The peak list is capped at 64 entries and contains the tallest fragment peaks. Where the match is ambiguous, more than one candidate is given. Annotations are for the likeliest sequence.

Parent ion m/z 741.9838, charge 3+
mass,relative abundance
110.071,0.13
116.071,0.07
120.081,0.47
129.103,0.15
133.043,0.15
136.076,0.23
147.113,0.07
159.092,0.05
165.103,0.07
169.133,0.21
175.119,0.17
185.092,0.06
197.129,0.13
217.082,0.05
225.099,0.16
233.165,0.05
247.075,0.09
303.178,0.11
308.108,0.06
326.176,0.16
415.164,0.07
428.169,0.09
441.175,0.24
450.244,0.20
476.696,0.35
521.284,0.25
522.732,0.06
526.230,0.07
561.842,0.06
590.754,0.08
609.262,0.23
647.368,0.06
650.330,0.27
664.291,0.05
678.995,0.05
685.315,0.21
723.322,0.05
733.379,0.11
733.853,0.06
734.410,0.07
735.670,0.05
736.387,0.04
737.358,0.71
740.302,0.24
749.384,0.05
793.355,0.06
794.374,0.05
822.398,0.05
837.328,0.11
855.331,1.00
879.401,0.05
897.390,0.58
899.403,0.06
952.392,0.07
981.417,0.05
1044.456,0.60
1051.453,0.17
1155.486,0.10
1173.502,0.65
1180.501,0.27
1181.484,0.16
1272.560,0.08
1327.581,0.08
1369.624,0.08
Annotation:
110.071 H immonium
120.081 F immonium
133.043 C(cam) immonium
169.133 int(PV-CO)
175.119 y_1
197.129 int(PV)
217.082 int(TD)
225.099 b_2
247.075 int(MD)
303.178 y_2
308.108 int(FC(cam))
415.164 int(DPAM)
428.169 b_8 2+
441.175 b_4
450.244 y_3
476.696 b_9 2+
521.284 y_4
522.732 y_8 2+
526.230 b_10 2+
590.754 b_11 2+
609.262 b_6
650.330 y_5
664.291 b_12 2+
685.315 y_11 2+
737.358 y_6
740.302 b_7
837.328 b_8-H2O
855.331 b_8
897.390 y_7
952.392 b_9
1044.456 y_8
1051.453 b_10
1155.486 y_9-H2O
1173.502 y_9
1180.501 b_11
1272.560 y_10
1369.624 y_11
Best match: SHTDPAMDPVEFC(cam)SEAFQR
Assignment confidence: very high
Formula: C94H138N26O33S2
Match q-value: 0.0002
Precursor neutral mass: 2222.930 Da

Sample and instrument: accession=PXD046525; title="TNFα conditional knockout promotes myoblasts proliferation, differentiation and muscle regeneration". The biological source of the sample is Mus musculus. The proteins underwent trypsin digestion. The peptide ions were fragmented by HCD; the mass spectrometer was Orbitrap Exploris 480.